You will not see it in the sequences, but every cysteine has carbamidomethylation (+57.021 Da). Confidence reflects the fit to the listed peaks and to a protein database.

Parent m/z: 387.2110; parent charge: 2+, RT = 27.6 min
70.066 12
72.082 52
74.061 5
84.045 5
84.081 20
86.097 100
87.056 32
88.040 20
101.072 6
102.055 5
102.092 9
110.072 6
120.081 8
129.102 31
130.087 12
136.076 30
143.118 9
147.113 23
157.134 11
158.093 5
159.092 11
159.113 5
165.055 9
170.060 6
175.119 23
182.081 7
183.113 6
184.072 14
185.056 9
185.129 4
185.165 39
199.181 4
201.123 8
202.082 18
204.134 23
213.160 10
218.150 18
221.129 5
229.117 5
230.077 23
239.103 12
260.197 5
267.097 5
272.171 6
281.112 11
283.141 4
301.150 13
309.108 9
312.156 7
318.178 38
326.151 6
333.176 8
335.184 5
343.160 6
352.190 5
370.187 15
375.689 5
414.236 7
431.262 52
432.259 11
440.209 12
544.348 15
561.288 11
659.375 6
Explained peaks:
147.11 y1
204.13 y2
318.18 y3
431.26 y4
544.35 y5
659.38 y6
230.08 b2
343.16 b3
129.10 y1-H2O
130.09 y1-NH3
301.15 y3-NH3
414.24 y4-NH3
87.06 a1
202.08 a2
84.08 immonium K-NH3
86.10 immonium L/I
88.04 immonium D
ID: NDLLNGK (0.99)
Molecular formula: C32H56N10O12 | Calculated mass: 772.4079 Da | Bonds covered: 6 of 6 | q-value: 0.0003 | Source protein: Photosystem I reaction center subunit XI (psaL, D1J7C4) | Location: 112-118 | Organism: Ectocarpus siliculosus | Precursor neutral mass: 772.407 Da

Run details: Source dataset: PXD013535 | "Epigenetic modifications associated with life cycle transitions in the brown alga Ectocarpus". Sample organism: Ectocarpus siliculosus. The sample: strain: Ec32; material: histones from isolated nuclei; extract: acid-extracted histones, SDS-PAGE gel band, protease digest. Digestion enzyme: trypsin. The fragmentation method was HCD, and the measurements were made on Q Exactive HF-X.